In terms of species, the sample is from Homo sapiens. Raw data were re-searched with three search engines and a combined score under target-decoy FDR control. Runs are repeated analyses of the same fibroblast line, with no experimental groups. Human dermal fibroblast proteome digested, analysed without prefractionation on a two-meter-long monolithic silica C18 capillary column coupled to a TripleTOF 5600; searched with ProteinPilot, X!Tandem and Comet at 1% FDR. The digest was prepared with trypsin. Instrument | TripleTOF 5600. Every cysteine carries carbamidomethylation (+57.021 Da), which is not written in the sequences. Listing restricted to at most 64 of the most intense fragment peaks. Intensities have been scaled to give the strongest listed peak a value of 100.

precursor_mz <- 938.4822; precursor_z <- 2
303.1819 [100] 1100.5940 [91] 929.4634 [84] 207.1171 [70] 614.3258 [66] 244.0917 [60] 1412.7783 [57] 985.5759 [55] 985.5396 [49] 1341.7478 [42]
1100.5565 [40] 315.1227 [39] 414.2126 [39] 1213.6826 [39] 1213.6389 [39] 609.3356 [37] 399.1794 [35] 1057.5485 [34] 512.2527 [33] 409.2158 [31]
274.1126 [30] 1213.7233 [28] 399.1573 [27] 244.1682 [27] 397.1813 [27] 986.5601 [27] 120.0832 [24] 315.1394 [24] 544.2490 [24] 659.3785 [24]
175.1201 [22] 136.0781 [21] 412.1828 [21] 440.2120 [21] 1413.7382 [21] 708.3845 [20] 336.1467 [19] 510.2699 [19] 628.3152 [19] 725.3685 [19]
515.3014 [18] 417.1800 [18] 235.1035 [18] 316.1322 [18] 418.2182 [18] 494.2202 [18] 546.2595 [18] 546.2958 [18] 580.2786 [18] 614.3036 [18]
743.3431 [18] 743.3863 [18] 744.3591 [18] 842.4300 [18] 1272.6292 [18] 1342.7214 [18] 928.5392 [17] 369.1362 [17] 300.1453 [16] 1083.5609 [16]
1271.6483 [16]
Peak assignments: 175.1201 -> y1 +R, 659.3785 -> y5, 928.5392 -> y8 +GLV, 985.5759 -> y9 +G, 1100.5940 -> y10 +D, 1213.6826 -> y11 +L, 1341.7478 -> y12 +Q, 1412.7783 -> y13 +A, 235.1035 -> b2 +SF, 1083.5609 -> y10-NH3, 1100.5565 -> b11-H2O, 842.4300 -> b16-H2O++, 207.1171 -> a2, 120.0832 -> imm(F)
Peptide call: SFTQAQLDGGLVLFSHR
Confidence: high
Other contenders: none
Monoisotopic mass: 1874.9639 Da | Error: -7.5 ppm | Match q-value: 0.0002 | Measured neutral mass: 1874.950 Da